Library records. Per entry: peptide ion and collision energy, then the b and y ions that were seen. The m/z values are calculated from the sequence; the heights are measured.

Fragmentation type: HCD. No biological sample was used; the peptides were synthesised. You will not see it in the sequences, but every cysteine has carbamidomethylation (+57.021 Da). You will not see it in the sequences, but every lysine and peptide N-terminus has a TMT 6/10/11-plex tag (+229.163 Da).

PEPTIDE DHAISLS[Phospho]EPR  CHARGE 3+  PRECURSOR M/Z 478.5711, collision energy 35
* 175.119|250 "y1"
* 241.632|999 "b2^2"
* 272.172|749 "y2"
* 277.150|649 "b3^2"
* 333.692|80 "b4^2"
* 345.197|240 "b1"
* 377.208|130 "b5^2"
* 401.214|40 "y3"
* 482.256|979 "b2"
* 553.293|849 "b3"
* 666.377|80 "b4"
* 753.409|50 "b5"
* 768.329|40 "y6"

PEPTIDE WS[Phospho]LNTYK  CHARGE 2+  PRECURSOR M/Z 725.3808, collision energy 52
* 376.276|999 "y1"
* 416.250|749 "b1"
* 539.339|460 "y2"
* 640.387|200 "y3"
* 754.430|120 "y4"

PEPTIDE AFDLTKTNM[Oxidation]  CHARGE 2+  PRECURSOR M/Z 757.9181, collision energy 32
* 166.053|33 "y1"
* 280.096|17 "y2"
* 301.207|350 "b1"
* 448.276|166 "b2"
* 563.303|999 "b3"
* 567.850|366 "b6^2"
* 618.374|266 "b7^2"
* 675.395|733 "b8^2"
* 676.387|266 "b4"
* 738.402|33 "y4"
* 777.434|133 "b5"
* 839.449|33 "y5"
* 952.534|133 "y6"
* 1067.560|50 "y7"
* 1214.629|50 "y8"

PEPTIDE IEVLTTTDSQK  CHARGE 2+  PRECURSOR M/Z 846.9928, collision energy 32
* 343.254|549 "b1"
* 376.276|380 "y1"
* 472.297|919 "b2"
* 504.334|140 "y2"
* 571.365|669 "b3"
* 591.366|999 "y3"
* 684.449|519 "b4"
* 706.393|140 "y4"
* 785.497|240 "b5"
* 807.441|240 "y5"
* 886.545|100 "b6"
* 908.489|260 "y6"
* 987.592|40 "b7"
* 1009.536|400 "y7"
* 1102.619|320 "b8"
* 1122.620|260 "y8"
* 1189.651|30 "b9"
* 1221.689|140 "y9"
* 1317.710|50 "b10"
* 1350.731|180 "y10"

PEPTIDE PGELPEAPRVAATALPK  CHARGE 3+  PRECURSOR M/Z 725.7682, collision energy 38
* 237.168|21 "y2^2"
* 376.276|146 "y1"
* 384.244|42 "b2"
* 473.328|999 "y2"
* 513.287|333 "b3"
* 586.413|104 "y3"
* 588.832|125 "b9^2"
* 626.371|333 "b4"
* 626.901|83 "y10^2"
* 657.450|83 "y4"
* 662.419|520 "y11^2"
* 709.404|21 "b12^2"
* 758.497|62 "y5"
* 759.927|62 "b13^2"
* 775.467|229 "y13^2"
* 795.446|146 "b14^2"
* 829.534|62 "y6"
* 832.009|208 "y14^2"
* 851.988|208 "b15^2"
* 852.466|354 "b6"
* 896.530|42 "y15^2"
* 900.572|62 "y7"
* 923.504|187 "b7"
* 925.041|83 "y16^2"
* 999.640|42 "y8"

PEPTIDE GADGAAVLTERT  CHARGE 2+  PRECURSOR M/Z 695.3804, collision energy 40
* 120.066|20 "y1"
* 276.167|290 "y2"
* 287.192|200 "b1"
* 358.229|150 "b2"
* 405.209|80 "y3"
* 473.256|739 "b3"
* 506.257|60 "y4"
* 530.277|140 "b4"
* 601.314|420 "b5"
* 619.341|50 "y5"
* 635.851|70 "b11^2"
* 672.351|999 "b6"
* 718.409|40 "y6"
* 771.420|539 "b7"
* 789.446|40 "y7"
* 860.484|20 "y8"
* 884.504|120 "b8"
* 917.505|420 "y9"
* 985.552|30 "b9"
* 1032.532|40 "y10"
* 1103.569|20 "y11"
* 1114.594|40 "b10"

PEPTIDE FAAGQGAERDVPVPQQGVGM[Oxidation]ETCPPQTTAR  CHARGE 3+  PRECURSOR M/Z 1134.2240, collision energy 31
* 377.239|200 "b1"
* 448.276|200 "b2"
* 616.815|999 "b10^2"
* 666.349|200 "b11^2"
* 764.409|799 "b13^2"
* 770.416|599 "y7"
* 876.965|200 "b15^2"
* 937.430|599 "y17^2"
* 940.994|200 "b16^2"
* 969.505|200 "b17^2"
* 1019.039|400 "b18^2"
* 1031.494|200 "y9"
* 1331.691|200 "b11"
* 1527.812|599 "b13"

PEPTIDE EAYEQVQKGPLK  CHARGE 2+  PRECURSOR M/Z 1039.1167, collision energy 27
* 359.213|290 "b1"
* 376.276|889 "y1"
* 430.250|280 "b2"
* 564.879|190 "y6^2"
* 586.413|480 "y3"
* 593.313|250 "b3"
* 643.434|999 "y4"
* 717.903|160 "b8^2"
* 722.356|470 "b4"
* 746.414|250 "b9^2"
* 850.414|330 "b5"
* 851.482|509 "b11^2"
* 860.014|699 "y11^2"
* 949.483|679 "b6"
* 1000.692|519 "y5"
* 1077.541|539 "b7"
* 1128.750|490 "y6"
* 1227.819|190 "y7"
* 1355.877|230 "y8"
* 1434.799|470 "b8"
* 1701.958|200 "b11"

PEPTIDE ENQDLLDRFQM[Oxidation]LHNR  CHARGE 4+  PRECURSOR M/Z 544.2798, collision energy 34
* 175.119|140 "y1"
* 213.614|80 "y3^2"
* 272.138|40 "y6^3"
* 289.162|150 "y2"
* 359.213|200 "b1"
* 373.194|50 "y8^3"
* 426.221|390 "y3"
* 449.231|70 "y10^3"
* 473.256|440 "b2"
* 481.237|30 "y7^2"
* 486.926|210 "y11^3"
* 525.268|40 "y12^3"
* 539.305|200 "y4"
* 559.288|110 "y8^2"
* 601.314|220 "b3"
* 607.322|40 "b8^2"
* 616.801|490 "y9^2"
* 673.343|999 "y10^2"
* 680.857|50 "b9^2"
* 686.340|30 "y5"
* 716.341|879 "b4"
* 729.885|350 "y11^2"
* 744.886|140 "b10^2"
* 787.399|240 "y12^2"
* 818.404|80 "b11^2"
* 829.425|130 "b5"

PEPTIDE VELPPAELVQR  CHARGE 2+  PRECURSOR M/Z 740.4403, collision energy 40
* 175.119|300 "y1"
* 303.178|70 "y2"
* 329.239|340 "b1"
* 402.246|40 "y3"
* 406.735|10 "y7^2"
* 455.261|30 "y8^2"
* 458.281|999 "b2"
* 515.330|210 "y4"
* 571.365|529 "b3"
* 644.373|30 "y5"
* 668.418|50 "b4"
* 715.410|30 "y6"
* 812.462|110 "y7"
* 836.508|60 "b6"
* 909.515|430 "y8"
* 965.551|140 "b7"
* 1022.599|120 "y9"
* 1078.635|30 "b8"
* 1151.642|110 "y10"
* 1305.762|20 "b10"